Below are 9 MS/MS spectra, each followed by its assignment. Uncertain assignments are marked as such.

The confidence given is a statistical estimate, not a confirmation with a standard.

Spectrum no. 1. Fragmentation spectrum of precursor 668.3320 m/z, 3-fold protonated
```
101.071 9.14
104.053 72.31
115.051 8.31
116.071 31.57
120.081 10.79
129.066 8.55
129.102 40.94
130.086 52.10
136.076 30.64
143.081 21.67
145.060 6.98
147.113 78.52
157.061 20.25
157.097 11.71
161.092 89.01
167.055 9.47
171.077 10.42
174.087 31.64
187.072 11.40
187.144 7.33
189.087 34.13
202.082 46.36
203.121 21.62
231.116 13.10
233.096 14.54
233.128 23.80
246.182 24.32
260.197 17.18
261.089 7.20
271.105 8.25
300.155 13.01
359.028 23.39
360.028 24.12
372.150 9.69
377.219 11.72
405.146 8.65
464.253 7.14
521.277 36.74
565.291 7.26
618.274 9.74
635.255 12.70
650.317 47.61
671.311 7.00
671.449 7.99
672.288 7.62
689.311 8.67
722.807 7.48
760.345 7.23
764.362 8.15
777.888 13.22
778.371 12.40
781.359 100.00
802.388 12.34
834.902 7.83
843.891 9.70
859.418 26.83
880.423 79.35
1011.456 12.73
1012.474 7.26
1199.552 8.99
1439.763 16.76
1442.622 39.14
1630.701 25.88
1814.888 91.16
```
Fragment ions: imm. Q = 101.071 | imm. F = 120.081 | y1-H2O+ = 129.102 | y1-NH3+ = 130.086 | imm. Y = 136.076 | y1+ = 147.113 | a2+ = 161.092 | b2-H2O+ = 171.077 | y3++ = 187.144 | b2+ = 189.087 | y2+ = 260.197 | y6+ = 671.449 | y14++ = 777.888 | y15++ = 859.418 | y13+ = 1439.763 | b15+ = 1630.701 | y16+ = 1814.888
Ranked matches:
  TSPYDFQGLGVEGLQILK with a calcium ion in place of two protons (+37.947 Da); the site is not settled (confidence 0.40)

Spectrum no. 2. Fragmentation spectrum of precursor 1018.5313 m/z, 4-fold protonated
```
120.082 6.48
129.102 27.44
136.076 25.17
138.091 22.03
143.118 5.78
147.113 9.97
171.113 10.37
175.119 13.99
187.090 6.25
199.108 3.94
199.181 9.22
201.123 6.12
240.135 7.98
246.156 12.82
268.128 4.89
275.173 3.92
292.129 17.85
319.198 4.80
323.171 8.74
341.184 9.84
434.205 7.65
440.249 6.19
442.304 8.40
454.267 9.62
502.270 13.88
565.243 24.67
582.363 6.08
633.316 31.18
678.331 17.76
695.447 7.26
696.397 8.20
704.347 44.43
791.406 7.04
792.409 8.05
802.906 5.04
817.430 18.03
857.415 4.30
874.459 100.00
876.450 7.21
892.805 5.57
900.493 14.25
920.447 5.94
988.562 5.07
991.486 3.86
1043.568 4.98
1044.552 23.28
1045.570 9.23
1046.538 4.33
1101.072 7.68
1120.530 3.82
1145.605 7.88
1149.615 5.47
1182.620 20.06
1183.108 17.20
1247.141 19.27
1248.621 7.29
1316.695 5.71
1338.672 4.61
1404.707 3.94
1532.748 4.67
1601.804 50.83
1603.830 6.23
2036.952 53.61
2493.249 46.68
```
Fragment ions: imm. Y = 136.076 | int(GL-CO) = 143.118 | int(GL) = 171.113 | y1+ = 175.119 | int(PT) = 199.108 | y2+ = 246.156 | int(YQ) = 292.129 | int(PGSV) = 341.184 | b4+ = 434.205 | int(PGSVI) = 454.267 | y5+ = 502.270 | b5+ = 565.243 | y6+ = 633.316 | b6+ = 678.331 | y7+ = 704.347 | b7+ = 791.406 | y17-H2O++ = 792.409 | y8+ = 817.430 | y9-NH3+ = 857.415 | y9+ = 874.459 | b8+ = 920.447 | b9+ = 991.486 | y11+ = 1044.552 | b10+ = 1120.530 | y12+ = 1145.605 | y14+ = 1316.695 | b14+ = 1532.748 | y17+ = 1601.804
Ranked matches:
  AAYQMIIEAEQNGLLKPGSVIIEPTSGNTGIGLAMNAAAR with an M+1 precursor (confidence 0.75)
  AAYQMIIEAEQN[Deamidated]GLLKPGSVIIEPTSGNTGIGLAMNAAAR (confidence 0.15)
Protein match: Probable cysteine synthase (ytkP, O34476) | Position in protein: 48-87

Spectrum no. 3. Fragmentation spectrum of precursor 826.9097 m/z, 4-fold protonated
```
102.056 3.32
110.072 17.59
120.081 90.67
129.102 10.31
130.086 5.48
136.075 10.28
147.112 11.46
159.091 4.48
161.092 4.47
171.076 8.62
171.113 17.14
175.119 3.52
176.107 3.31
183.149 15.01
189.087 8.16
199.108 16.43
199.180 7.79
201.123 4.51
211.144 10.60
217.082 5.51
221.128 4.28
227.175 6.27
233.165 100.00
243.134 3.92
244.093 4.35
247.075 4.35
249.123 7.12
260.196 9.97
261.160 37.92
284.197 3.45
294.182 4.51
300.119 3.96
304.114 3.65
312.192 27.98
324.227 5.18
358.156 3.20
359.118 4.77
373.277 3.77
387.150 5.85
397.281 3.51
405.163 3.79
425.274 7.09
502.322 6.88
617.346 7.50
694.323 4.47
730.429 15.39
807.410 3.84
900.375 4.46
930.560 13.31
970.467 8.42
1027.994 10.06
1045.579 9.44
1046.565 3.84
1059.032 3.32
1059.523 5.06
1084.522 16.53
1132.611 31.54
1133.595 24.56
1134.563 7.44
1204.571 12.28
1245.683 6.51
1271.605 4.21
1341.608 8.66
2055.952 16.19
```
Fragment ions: imm. E = 102.056 | imm. H = 110.072 | imm. F = 120.081 | y1-H2O+ = 129.102 | y1-NH3+ = 130.086 | y1+ = 147.112 | int(TS-CO) = 161.092 | int(TS-H2O) = 171.076 | int(TS) = 189.087 | int(IL-CO) = 199.180 | int(VT) = 201.123 | int(SE) = 217.082 | int(FT-CO) = 221.128 | int(IL) = 227.175 | a2+ = 233.165 | int(Q[+0.9840]I) = 243.134 | int(FT) = 249.123 | y2+ = 260.196 | b2+ = 261.160 | int(SES) = 304.114 | y3+ = 373.277 | int(TSES) = 405.163 | y4+ = 502.322 | y5+ = 617.346 | y6+ = 730.429 | y8+ = 930.560 | y9+ = 1045.579 | y18++ = 1059.032 | y10+ = 1132.611 | y11+ = 1245.683
Ranked matches:
  LFTSESVTEGHPDKIC[+71.0371]DQ[+0.9840]ISDSILDEILK (confidence 0.60)
  LFTSESVTEGHPDKIC[+71.0371]DQISDSILDEILK with an M+1 precursor (confidence 0.20)

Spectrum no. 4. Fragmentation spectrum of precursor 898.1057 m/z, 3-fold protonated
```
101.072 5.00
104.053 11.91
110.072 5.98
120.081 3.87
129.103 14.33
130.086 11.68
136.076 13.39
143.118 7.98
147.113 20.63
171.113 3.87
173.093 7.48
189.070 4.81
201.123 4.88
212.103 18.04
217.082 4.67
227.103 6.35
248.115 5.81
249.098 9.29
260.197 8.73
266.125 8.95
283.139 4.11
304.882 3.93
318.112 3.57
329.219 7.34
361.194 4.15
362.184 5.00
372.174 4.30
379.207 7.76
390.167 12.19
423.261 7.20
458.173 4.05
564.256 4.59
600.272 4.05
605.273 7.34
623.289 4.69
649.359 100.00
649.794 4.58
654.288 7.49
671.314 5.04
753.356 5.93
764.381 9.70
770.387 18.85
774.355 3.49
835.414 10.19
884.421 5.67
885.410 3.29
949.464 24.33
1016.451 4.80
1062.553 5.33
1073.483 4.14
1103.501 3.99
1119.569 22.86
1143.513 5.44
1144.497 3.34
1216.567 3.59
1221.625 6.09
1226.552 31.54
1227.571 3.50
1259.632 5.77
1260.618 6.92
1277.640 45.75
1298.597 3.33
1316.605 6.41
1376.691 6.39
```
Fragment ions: a1+ = 101.072 | imm. M = 104.053 | imm. H = 110.072 | y1-H2O+ = 129.103 | y1-NH3+ = 130.086 | imm. Y = 136.076 | int(AV-CO) = 143.118 | y1+ = 147.113 | int(AV) = 171.113 | int(AT) = 173.093 | int(MG) = 189.070 | int(PE) = 227.103 | b2-H2O+ = 248.115 | b2-NH3+ = 249.098 | y2+ = 260.197 | b2+ = 266.125 | b3-H2O+ = 361.194 | b3-NH3+ = 362.184 | b3+ = 379.207 | int(PEY) = 390.167 | y3+ = 423.261 | b10-NH3++ = 564.256 | b11++ = 623.289 | y5+ = 649.359 | b12-H2O++ = 649.794 | b5-NH3+ = 654.288 | b5+ = 671.314 | b6-NH3+ = 753.356 | y6+ = 764.381 | b6+ = 770.387 | y7+ = 835.414 | b7+ = 885.410 | y8+ = 949.464 | b8+ = 1016.451 | y9+ = 1062.553 | b9+ = 1073.483 | y10+ = 1119.569 | b10+ = 1144.497 | y12-H2O+ = 1259.632 | y12-NH3+ = 1260.618 | y12+ = 1277.640 | b12-H2O+ = 1298.597 | b12+ = 1316.605 | y13+ = 1376.691
Ranked matches:
  QHLYEVN[Deamidated]MGATAVGTGLNADPEYIK (confidence 0.90)
Calculated monoisotopic mass: 2691.2850 Da | Error: +3.8 ppm | Protein match: Aspartate ammonia-lyase (ansB, P26899) | Position in protein: 223-247 | Stretches of unproven order: Q1-H2, Y4-E5, G14-T15, P21-E22

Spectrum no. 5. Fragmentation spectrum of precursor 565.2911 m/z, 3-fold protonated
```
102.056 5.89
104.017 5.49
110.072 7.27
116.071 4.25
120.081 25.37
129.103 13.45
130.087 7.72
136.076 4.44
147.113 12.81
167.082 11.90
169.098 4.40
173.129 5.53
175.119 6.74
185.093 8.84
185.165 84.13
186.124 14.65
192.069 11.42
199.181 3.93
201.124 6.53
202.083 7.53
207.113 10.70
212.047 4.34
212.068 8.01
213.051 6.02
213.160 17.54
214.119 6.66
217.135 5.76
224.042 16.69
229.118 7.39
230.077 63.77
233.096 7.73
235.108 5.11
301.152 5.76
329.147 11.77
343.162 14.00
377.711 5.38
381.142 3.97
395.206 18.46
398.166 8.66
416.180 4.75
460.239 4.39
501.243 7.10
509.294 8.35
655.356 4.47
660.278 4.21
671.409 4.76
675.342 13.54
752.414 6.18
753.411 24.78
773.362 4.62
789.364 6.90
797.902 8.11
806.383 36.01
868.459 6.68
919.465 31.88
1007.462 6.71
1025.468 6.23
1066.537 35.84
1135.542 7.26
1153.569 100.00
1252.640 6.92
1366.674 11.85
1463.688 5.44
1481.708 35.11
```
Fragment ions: imm. F = 120.081 | y1-H2O+ = 129.103 | y1-NH3+ = 130.087 | y1+ = 147.113 | a2+ = 185.165 | int(NV-CO) = 186.124 | int(LD-CO) = 201.124 | int(DN-CO) = 202.083 | int(SF-CO) = 207.113 | b2+ = 213.160 | int(NV) = 214.119 | int(LD) = 229.118 | int(DN) = 230.077 | int(SF) = 235.108 | int(NVS) = 301.152 | int(DNV) = 329.147 | int(LDN) = 343.162 | int(DNVS) = 416.180 | y7++ = 460.239 | y5+ = 675.342 | y6-NH3+ = 789.364 | y13++ = 797.902 | y6+ = 806.383 | y7+ = 919.465 | y8+ = 1066.537 | y9+ = 1153.569 | y10+ = 1252.640 | y11+ = 1366.674 | y12-H2O+ = 1463.688 | y12+ = 1481.708
Ranked matches:
  VLDNVSFIMNRE[Methyl]DK (confidence 0.40)
  VLDNVSFIMNR[Methyl]EDK (confidence 0.25)
  VLDNVSFIMNRED[Methyl]K (confidence 0.20)
Protein match: Uncharacterized ABC transporter ATP-binding protein YkpA (ykpA, O31716) | Position in protein: 334-347

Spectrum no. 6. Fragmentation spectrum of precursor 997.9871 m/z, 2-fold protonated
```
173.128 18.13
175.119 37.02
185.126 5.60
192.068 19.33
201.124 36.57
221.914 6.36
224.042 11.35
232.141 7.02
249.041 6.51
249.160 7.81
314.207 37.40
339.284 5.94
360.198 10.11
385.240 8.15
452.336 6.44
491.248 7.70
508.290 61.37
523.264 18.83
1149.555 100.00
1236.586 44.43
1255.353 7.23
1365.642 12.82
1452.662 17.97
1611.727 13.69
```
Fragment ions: a2+ = 173.128 | y1+ = 175.119 | b2+ = 201.124 | y2+ = 232.141 | b3+ = 314.207 | y3+ = 360.198 | y4+ = 523.264 | y10+ = 1149.555 | y11+ = 1236.586 | y12+ = 1365.642 | y13+ = 1452.662
Ranked matches:
  SLLAGTSESPGETEIYQGR (confidence 0.99)
Calculated monoisotopic mass: 1993.9593 Da | Error: +0.2 ppm | Protein match: Inosine-5'-monophosphate dehydrogenase (guaB, P21879) | Position in protein: 365-383 | Stretches of unproven order: S1-L2, A4-T6, P10-I15

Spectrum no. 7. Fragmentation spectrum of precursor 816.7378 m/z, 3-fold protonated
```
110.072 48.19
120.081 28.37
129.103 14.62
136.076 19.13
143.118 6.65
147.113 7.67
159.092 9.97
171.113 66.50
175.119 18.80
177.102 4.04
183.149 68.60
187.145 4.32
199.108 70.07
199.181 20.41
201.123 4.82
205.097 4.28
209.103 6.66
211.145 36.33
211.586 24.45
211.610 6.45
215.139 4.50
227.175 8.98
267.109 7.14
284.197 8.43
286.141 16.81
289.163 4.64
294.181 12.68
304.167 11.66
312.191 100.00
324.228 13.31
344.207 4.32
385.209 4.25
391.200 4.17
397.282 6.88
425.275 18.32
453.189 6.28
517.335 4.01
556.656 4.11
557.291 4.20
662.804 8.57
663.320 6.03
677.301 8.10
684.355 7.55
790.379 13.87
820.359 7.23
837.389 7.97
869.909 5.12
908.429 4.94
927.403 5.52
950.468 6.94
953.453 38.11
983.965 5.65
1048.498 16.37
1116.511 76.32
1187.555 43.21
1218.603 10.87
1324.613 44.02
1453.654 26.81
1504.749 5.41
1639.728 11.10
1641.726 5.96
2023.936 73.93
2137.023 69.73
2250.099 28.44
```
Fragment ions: imm. H = 110.072 | imm. Y = 136.076 | imm. W = 159.092 | a2+ = 171.113 | y1+ = 175.119 | int(PI-CO) = 183.149 | b2+ = 199.108 | int(IL-CO) = 199.181 | int(HA) = 209.103 | int(PI) = 211.145 | int(IL) = 227.175 | int(EH) = 267.109 | a3+ = 284.197 | int(GLD) = 286.141 | y2+ = 289.163 | b3-H2O+ = 294.181 | b3+ = 312.191 | int(PIL) = 324.228 | int(GLDV) = 385.209 | a4+ = 397.282 | b4+ = 425.275 | int(WEH) = 453.189 | y10++ = 662.804 | y5+ = 677.301 | y6+ = 790.379 | y12++ = 820.359 | y13++ = 869.909 | y14++ = 927.403 | y7+ = 953.453 | y15++ = 983.965 | y8+ = 1116.511 | y9+ = 1187.555 | y10+ = 1324.613 | y11+ = 1453.654 | y12+ = 1639.728 | y16+ = 2023.936 | y17+ = 2137.023 | y18+ = 2250.099
Ranked matches:
  TPILGLDVWEHAYYLN[Ammonia-loss]YQNR (confidence 0.55)
  TPILGLDVWEHAYYLNYQ[Ammonia-loss]NR (confidence 0.15)

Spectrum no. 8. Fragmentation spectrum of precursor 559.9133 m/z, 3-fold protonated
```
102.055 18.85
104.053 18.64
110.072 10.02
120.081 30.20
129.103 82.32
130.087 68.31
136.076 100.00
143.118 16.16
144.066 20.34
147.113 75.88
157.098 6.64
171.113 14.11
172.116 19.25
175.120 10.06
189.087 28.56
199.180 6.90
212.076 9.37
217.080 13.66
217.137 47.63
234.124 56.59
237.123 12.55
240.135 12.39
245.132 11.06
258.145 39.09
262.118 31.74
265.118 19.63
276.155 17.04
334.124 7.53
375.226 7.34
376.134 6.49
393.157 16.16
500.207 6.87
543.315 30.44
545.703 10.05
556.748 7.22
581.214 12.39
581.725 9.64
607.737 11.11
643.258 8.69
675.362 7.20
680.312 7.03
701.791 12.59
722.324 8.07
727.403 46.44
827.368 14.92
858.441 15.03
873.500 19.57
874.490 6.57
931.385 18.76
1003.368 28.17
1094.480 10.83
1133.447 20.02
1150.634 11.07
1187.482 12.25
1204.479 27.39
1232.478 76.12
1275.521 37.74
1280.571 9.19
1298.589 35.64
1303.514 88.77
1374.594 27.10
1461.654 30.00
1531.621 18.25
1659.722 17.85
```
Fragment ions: imm. E = 102.055 | y1-H2O+ = 129.103 | y1-NH3+ = 130.087 | imm. Y = 136.076 | int(IG-CO) = 143.118 | y1+ = 147.113 | int(IG) = 171.113 | a2+ = 189.087 | b2+ = 217.080 | int(TY-CO) = 237.123 | y2-H2O+ = 258.145 | int(TY) = 265.118 | y2+ = 276.155 | y3+ = 375.226 | y11++ = 500.207 | y12++ = 556.748 | y7+ = 675.362 | y15-H2O++ = 722.324 | b10+ = 1003.368 | y12-H2O+ = 1094.480 | a13+ = 1204.479 | b13+ = 1232.478 | a14+ = 1275.521 | y14-H2O+ = 1280.571 | y14+ = 1298.589 | b14+ = 1303.514 | y15+ = 1461.654 | b16+ = 1531.621
Ranked matches:
  DTYSVIGGGDSAAAVEK, carrying a calcium ion in place of two protons (+37.947 Da) at an undetermined site (confidence 0.90)
Protein match: Phosphoglycerate kinase (pgk, P40924) | Position in protein: 343-359

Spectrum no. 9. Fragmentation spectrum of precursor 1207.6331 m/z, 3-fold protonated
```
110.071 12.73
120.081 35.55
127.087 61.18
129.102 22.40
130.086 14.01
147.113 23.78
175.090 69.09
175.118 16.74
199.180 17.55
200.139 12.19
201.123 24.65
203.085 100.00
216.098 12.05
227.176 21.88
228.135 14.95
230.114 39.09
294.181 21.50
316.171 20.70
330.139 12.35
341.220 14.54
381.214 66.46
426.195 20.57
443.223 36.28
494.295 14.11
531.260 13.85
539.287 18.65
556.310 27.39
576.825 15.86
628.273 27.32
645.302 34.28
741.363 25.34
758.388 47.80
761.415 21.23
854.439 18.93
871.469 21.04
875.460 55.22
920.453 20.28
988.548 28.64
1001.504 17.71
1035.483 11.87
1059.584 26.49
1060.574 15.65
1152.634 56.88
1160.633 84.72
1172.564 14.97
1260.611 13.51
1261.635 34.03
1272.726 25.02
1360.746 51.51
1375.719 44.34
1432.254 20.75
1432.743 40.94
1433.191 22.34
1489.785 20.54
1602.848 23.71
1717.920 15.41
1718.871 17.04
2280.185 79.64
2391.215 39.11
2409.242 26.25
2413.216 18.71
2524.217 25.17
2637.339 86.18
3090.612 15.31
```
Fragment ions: imm. H = 110.071 | imm. F = 120.081 | y1-H2O+ = 129.102 | y1-NH3+ = 130.086 | y1+ = 147.113 | a2+ = 175.090 | int(IL-CO) = 199.180 | int(NI-CO) = 200.139 | int(LS) = 201.123 | b2+ = 203.085 | int(TN) = 216.098 | int(IL) = 227.176 | int(NI) = 228.135 | y2+ = 294.181 | b3+ = 316.171 | int(SGAN) = 330.139 | int(NIL) = 341.220 | y3+ = 381.214 | y4+ = 494.295 | b6+ = 531.260 | b7-NH3+ = 628.273 | b7+ = 645.302 | b8-NH3+ = 741.363 | b8+ = 758.388 | y7+ = 761.415 | b9-NH3+ = 854.439 | b9+ = 871.469 | y8+ = 875.460 | y9+ = 988.548 | b19-NH3++ = 1001.504 | y10+ = 1059.584 | y11+ = 1160.633 | y13+ = 1360.746 | y25++ = 1375.719 | y26++ = 1432.254 | y14+ = 1489.785 | y16+ = 1717.920 | y21+ = 2280.185 | y22-H2O+ = 2391.215 | y22+ = 2409.242 | y24+ = 2637.339 | y28+ = 3090.612
Ranked matches:
  AMLSGANILILDEPTNHLDLESITALNN[Ammonia-loss]GLISFK (confidence 0.60)
  AMLSGANILILDEPTNHLDLESITALN[Ammonia-loss]NGLISFK (confidence 0.15)

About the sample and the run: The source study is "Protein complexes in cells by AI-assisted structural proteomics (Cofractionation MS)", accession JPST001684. Source species: Bacillus subtilis subsp. subtilis str. 168. Proteolysis: trypsin. MS used: Q Exactive.